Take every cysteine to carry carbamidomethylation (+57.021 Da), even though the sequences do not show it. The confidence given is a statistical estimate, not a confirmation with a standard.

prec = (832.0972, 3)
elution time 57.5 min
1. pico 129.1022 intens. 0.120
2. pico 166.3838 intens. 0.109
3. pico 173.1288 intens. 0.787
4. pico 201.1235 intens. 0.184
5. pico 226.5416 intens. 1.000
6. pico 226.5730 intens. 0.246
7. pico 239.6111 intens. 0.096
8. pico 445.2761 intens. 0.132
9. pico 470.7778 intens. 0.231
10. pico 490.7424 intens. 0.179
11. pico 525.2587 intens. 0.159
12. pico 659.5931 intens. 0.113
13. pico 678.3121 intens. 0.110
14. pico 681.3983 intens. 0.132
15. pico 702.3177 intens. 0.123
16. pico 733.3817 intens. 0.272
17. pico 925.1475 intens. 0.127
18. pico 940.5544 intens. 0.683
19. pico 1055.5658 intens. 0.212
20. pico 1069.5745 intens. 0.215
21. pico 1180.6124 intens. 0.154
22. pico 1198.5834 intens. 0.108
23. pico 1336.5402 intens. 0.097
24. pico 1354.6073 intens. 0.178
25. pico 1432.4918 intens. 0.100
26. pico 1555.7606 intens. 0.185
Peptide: SLPLRNPDGTESTADPGVEIAINK (confidence 0.90)
Calculated monoisotopic mass: 2493.2711 Da; Precursor error: -0.5 ppm; Matched intensity: 44%; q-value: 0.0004; Neutral mass: 2493.270 Da; Order not fixed by the main ion series: S1-L2, P3-N6, P7-E11, S12-A14, P16-I20, A21-K24
Matched peaks: a2+ (173.1288); y9+ (940.5544); y9++ (470.7778); y10+ (1055.5658); b2+ (201.1235); b11+ (1180.6124); b6+ (681.3983); y4+ (445.2761); y1-H2O+ (129.1022)

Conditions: The sample derives from Fomitopsis pinicola. The protein sample was treated with trypsin for digestion. Analysis was carried out on Orbitrap Exploris 480.